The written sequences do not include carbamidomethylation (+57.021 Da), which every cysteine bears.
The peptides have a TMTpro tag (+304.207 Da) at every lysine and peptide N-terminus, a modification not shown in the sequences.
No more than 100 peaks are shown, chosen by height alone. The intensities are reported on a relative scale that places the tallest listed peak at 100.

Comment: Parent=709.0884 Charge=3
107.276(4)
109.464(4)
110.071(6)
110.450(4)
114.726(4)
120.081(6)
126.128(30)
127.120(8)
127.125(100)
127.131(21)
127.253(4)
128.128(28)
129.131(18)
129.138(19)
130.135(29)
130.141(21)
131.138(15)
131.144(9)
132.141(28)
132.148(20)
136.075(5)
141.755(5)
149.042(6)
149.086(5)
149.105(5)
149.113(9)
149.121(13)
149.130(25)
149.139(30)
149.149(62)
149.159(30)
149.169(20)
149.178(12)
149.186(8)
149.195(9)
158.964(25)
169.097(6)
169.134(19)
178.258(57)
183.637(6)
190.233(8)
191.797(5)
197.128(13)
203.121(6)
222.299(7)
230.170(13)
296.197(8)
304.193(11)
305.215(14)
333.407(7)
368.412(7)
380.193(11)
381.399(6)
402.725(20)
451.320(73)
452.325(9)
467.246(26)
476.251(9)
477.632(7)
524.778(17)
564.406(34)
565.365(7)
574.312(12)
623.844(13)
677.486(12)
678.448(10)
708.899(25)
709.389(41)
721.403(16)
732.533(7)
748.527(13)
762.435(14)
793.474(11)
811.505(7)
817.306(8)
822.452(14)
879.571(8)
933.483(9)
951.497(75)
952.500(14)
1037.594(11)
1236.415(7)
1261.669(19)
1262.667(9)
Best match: DSTLTEPVVMALLK
P(correct): 0.99
Mods: only the fixed ones
Formula: C83[13C]14H167N17[15N]4O28S
Mass error: +3.4 ppm
Intensity explained: 46%
Backbone bonds with an ion: 8 of 13
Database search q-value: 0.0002
Source protein: Serine/threonine-protein phosphatase 2A 56 kDa regulatory subunit gamma isoform (Ppp2r5c, Q60996)
Position in protein: 278-291
Organism: Mus musculus
Order taken from the database: D1-L4, P7-V9
What each peak is: {"451.320": "y1", "564.406": "y2", "677.486": "y3", "748.527": "y4", "879.571": "y5", "721.403": "b4", "822.452": "b5", "951.497": "b6", "933.483": "b6-H2O", "296.197": "PVV internal", "305.215": "tag ion", "126.128": "reporter", "127.120": "reporter", "127.125": "reporter", "127.131": "reporter", "128.128": "reporter", "129.131": "reporter", "129.138": "reporter", "130.135": "reporter", "130.141": "reporter", "131.138": "reporter", "131.144": "reporter", "132.141": "reporter", "132.148": "reporter", "452.325": "y1 isotope", "952.500": "b6 isotope"}

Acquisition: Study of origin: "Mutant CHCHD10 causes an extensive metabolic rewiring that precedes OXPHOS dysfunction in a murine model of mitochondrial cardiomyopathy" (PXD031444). The sample analysed here came from Mus musculus. Experimental condition: material: heart. Digestion of the proteins employed trypsin. Acquisition details: instrument Orbitrap Fusion Lumos, fragmentation HCD.